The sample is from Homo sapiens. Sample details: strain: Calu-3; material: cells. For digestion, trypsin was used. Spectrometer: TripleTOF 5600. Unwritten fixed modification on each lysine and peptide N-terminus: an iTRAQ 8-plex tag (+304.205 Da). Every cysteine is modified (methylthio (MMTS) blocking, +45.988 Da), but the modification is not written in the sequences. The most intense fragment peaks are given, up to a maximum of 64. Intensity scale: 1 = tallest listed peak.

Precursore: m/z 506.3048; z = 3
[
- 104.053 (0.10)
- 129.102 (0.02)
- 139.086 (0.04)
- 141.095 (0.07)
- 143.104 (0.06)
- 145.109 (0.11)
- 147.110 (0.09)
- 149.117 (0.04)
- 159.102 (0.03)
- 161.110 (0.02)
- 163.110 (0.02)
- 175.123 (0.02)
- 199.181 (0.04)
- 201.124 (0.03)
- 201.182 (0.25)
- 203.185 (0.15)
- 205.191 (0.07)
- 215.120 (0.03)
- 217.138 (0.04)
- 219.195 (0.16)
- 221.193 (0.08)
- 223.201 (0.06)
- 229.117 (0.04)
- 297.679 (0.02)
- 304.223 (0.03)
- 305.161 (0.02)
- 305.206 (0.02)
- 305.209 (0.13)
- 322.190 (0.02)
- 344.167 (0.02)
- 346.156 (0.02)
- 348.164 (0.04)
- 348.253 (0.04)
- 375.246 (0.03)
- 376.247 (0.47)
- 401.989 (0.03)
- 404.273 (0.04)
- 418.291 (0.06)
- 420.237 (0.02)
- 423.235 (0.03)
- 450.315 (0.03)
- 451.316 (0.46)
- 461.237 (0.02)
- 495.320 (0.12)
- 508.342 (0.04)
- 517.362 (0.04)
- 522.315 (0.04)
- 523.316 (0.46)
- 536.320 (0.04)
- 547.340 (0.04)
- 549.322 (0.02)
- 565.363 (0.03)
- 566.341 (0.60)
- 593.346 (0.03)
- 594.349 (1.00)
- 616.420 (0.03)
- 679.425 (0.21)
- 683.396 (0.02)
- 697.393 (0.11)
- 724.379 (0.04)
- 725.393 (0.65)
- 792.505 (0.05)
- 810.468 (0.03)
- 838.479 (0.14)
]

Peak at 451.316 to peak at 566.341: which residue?
For a gap of 115.025, the match is aspartate (D), with residue mass 115.027.

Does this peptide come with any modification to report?
No reportable modification.

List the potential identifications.
AFAMIIDK 99%

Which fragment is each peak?
104.05 → imm. M
229.12 → int(ID)
305.21 → tag ion
348.25 → a1
376.25 → b1
451.32 → y1
495.32 → a2
523.32 → b2
549.32 → y2-NH3
566.34 → y2
594.35 → b3
679.43 → y3
697.39 → a4
725.39 → b4
792.51 → y4
838.48 → b5

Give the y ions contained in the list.
y1, y2, y3 and y4.